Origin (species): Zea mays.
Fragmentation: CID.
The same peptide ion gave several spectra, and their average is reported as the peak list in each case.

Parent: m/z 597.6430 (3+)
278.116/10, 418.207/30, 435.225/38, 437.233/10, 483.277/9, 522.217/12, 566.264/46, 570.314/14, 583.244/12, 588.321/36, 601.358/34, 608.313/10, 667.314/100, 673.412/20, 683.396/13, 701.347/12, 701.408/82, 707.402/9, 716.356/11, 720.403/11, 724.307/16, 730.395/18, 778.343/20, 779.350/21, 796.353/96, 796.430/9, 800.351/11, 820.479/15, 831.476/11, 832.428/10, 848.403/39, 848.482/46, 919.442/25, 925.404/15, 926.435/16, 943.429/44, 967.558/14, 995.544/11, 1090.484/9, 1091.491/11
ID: KISATSIFFETMPYR - 99%
Mods: none | Monoisotopic mass: 1789.9073 Da | Bonds covered: 7 of 14 | Order not shown by the fragments: K1-S6, P13-R15
Fragment ions: 435.225: y3; 566.264: y4; 667.314: y5; 796.353: y6; 943.429: y7; 1090.484: y8; 588.321: b6; 701.408: b7; 848.482: b8; 995.544: b9; 418.207: y3-NH3; 778.343: y6-H2O; 925.404: y7-H2O; 483.277: b5-H2O; 570.314: b6-H2O; 683.396: b7-H2O; 673.412: a7; 820.479: a8; 967.558: a9; 1091.491: y8 M+1